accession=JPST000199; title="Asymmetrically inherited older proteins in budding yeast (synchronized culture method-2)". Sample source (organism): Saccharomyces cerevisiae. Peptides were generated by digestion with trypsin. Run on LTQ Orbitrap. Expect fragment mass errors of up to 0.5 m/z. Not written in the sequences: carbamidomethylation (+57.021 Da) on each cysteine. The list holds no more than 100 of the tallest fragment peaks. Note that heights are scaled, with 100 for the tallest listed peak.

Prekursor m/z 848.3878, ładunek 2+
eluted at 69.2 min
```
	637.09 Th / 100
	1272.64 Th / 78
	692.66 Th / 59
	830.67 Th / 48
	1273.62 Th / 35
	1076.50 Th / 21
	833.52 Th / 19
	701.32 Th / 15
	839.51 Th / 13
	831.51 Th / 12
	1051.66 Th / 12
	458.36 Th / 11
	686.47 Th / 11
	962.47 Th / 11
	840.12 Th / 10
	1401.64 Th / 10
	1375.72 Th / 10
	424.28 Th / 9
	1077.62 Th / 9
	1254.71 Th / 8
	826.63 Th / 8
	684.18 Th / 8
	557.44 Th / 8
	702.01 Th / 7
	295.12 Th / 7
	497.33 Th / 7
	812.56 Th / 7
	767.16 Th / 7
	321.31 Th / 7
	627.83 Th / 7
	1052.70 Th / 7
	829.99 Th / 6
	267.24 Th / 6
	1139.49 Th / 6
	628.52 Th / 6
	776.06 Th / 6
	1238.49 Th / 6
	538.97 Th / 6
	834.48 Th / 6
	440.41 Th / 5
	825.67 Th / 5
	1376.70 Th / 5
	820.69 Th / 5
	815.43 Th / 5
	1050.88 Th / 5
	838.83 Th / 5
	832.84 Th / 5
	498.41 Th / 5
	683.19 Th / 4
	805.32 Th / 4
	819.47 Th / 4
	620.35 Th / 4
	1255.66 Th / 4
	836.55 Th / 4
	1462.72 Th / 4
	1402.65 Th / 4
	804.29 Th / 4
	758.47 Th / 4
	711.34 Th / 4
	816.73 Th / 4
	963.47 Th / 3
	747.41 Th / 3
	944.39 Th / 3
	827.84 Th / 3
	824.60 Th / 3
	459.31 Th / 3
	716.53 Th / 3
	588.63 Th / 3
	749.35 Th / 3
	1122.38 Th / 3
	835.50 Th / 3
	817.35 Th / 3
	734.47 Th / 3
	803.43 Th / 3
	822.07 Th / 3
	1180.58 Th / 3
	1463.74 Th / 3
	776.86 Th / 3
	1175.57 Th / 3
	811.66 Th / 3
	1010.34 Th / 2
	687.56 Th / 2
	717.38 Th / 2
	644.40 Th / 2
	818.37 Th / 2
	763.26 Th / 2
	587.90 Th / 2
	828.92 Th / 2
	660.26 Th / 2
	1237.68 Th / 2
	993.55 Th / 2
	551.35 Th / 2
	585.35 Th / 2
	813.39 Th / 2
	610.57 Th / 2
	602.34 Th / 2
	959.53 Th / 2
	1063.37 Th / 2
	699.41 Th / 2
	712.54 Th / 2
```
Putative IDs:
* YMEPVNEFEVHSSK - 0.99
Theoretical neutral mass: 1694.7610 Da | Precursor mass error: +0.0 ppm | Explained intensity: 61% | Cleavages seen: 11 of 13 | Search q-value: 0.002 | Measured neutral mass: 1694.761 Da
Explained peaks:
m/z 321.31: y3
m/z 458.36: y4
m/z 557.44: y5
m/z 686.47: y6
m/z 833.52: y7
m/z 962.47: y8
m/z 1076.50: y9
m/z 1175.57: y10
m/z 1272.64: y11
m/z 637.09: y11(2+)
m/z 1401.64: y12
m/z 701.32: y12(2+)
m/z 295.12: b2
m/z 424.28: b3
m/z 620.35: b5
m/z 734.47: b6
m/z 1139.49: b9
m/z 1375.72: b11
m/z 1462.72: b12
m/z 440.41: y4-18
m/z 815.43: y7-18
m/z 1254.71: y11-18
m/z 692.66: y12-18(2+)
m/z 602.34: b5-18
m/z 993.55: b8-17
m/z 267.24: a2
m/z 839.51: parent-18(2+)
m/z 459.31: y4 iso1
m/z 687.56: y6 iso1
m/z 834.48: y7 iso1
m/z 963.47: y8 iso1
m/z 1077.62: y9 iso1
m/z 1273.62: y11 iso1
m/z 1376.70: b11 iso1
m/z 1402.65: y12 iso1
m/z 1463.74: b12 iso1